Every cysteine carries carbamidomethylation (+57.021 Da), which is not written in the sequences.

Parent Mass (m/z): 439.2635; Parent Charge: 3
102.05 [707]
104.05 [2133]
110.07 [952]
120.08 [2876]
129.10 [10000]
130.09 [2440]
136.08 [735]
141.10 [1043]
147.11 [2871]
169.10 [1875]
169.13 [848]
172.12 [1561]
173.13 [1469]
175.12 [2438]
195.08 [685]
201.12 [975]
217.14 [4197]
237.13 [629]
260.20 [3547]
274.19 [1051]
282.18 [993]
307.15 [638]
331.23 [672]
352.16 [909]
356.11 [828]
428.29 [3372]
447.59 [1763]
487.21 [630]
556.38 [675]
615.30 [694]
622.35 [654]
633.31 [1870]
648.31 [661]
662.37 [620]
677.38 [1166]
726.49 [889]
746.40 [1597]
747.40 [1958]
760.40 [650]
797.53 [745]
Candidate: KEGGFAGLKPALK (0.99)
Modified residues: none
Elemental formula: C61H102N16O16
Theoretical neutral mass: 1314.7660 Da
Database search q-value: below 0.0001
Protein: Transmembrane protein (TGME49_272370, S8F1T1)
Position in protein: 1450-1462
Observed mass: 1314.769 Da
Order taken from the database: K1-F5, G7-L8
Fragment ions: y1-H2O (129.10), y2 (260.20), y4 (428.29), imm F (120.08), y1 (147.11), y1-NH3 (130.09), int. PAL (282.18), y7 (726.49), y8 (797.53), imm E (102.05), y5 (556.38), y3 (331.23), b8 (760.40)

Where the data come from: Origin (species): Toxoplasma gondii ME49. Recorded for this sample: strain: ME49; extract: in-gel tryptic digest. The digest was prepared with trypsin. For these measurements the instrument was Orbitrap Eclipse.